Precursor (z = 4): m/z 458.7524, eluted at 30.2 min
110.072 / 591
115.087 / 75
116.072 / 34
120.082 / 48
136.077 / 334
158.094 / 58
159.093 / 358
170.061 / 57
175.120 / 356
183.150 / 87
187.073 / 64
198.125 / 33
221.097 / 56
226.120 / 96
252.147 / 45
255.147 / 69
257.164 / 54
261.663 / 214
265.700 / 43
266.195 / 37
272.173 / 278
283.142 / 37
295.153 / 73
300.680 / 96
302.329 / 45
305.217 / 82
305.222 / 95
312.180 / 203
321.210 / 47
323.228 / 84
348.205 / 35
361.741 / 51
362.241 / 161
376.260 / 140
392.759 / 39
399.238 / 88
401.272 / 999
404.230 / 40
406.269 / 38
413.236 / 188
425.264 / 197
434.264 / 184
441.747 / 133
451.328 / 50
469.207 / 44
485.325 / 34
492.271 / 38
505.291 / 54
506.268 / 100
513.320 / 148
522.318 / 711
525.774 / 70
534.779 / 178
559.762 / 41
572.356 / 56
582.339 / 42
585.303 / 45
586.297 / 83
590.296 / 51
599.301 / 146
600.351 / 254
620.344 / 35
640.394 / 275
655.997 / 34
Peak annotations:
mz,ion
175.120,y1 +R
312.180,y2 +H
425.264,y3 +L
522.318,y4 +P
261.663,y4(2+)
376.260,b1 +[TMTpro]-A
513.320,b2 +H
257.164,b2(2+)
600.351,b3 +S
300.680,b3(2+)
413.236,b5(2+) +PQ
441.747,b6(2+) +G
506.268,b7(2+) +E
534.779,b8(2+) +G
599.301,b9(2+) +E
158.094,y1-17
295.153,y2-17
505.291,y4-17
582.339,b3-18
404.230,b5-18(2+)
525.774,b8-18(2+)
590.296,b9-18(2+)
485.325,a2
572.356,a3
187.073,int GE
198.125,int PQ-28
226.120,int PQ
283.142,int PQG
348.205,int PLH
469.207,int PQGEG
110.072,imm. H
305.217,cleaved tag
Sequence: [TMTpro]-AHSPQGEGEIPLHR
Match confidence: high
Modified residues: a TMTpro tag on the N-terminus
Molecular formula: C73[13C]7H127N23[15N]2O24
Theoretical neutral mass: 1830.9661 Da
Share of listed intensity explained: 54%
Cleavages seen: 12 of 13
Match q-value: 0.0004
Source protein: SH3 and multiple ankyrin repeat domains protein 3 (Shank3, Q4ACU6)
Protein positions: 480-493
Taxon: Mus musculus
Observed mass: 1830.980 Da
Residues whose order the peaks leave open: P4-Q5

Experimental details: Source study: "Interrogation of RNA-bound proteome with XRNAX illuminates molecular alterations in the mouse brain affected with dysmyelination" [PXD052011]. The biological source of the sample is Mus musculus. Experimental condition: material: whole brain. Protein cleavage by trypsin. Instrument: Q Exactive HF-X, HCD.